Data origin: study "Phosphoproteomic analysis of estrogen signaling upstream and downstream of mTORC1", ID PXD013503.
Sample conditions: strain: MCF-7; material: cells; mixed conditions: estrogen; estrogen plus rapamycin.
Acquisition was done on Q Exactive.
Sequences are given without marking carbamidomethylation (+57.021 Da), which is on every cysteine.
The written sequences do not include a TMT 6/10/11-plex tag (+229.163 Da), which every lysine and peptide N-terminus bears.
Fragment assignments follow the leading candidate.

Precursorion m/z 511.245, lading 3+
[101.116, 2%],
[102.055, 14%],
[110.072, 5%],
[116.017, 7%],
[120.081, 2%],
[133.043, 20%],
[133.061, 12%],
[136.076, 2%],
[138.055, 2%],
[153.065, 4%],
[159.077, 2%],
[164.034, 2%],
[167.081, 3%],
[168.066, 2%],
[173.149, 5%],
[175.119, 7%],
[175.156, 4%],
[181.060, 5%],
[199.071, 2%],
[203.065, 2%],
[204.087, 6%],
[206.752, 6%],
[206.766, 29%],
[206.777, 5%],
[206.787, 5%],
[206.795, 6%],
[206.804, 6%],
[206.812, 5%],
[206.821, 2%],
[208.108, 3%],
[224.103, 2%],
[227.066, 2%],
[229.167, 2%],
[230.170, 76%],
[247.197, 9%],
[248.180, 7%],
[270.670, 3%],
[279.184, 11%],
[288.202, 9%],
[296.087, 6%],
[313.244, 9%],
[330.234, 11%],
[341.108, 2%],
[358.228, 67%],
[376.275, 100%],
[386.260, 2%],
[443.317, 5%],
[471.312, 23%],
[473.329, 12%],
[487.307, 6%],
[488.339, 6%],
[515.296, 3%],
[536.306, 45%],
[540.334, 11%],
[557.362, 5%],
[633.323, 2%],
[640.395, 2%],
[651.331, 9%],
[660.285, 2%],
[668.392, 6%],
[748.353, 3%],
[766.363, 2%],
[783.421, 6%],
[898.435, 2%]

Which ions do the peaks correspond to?
* 376.275 = y1+
* 230.170 = tag ion
* 358.228 = b1+
* 536.306 = y2+
* 471.312 = b2+
* 133.043 = immonium C(cam)
* 330.234 = a1+
* 540.334 = b3-H3PO4+
* 651.331 = y3+
* 783.421 = b5-H3PO4+
* 668.392 = b4-H3PO4+
* 443.317 = a2+
* 748.353 = b4-H2O+
* 633.323 = y3-H2O+
* 766.363 = b4+

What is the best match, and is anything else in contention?
QLS(+79.97)QDDCK
Confidence: near certain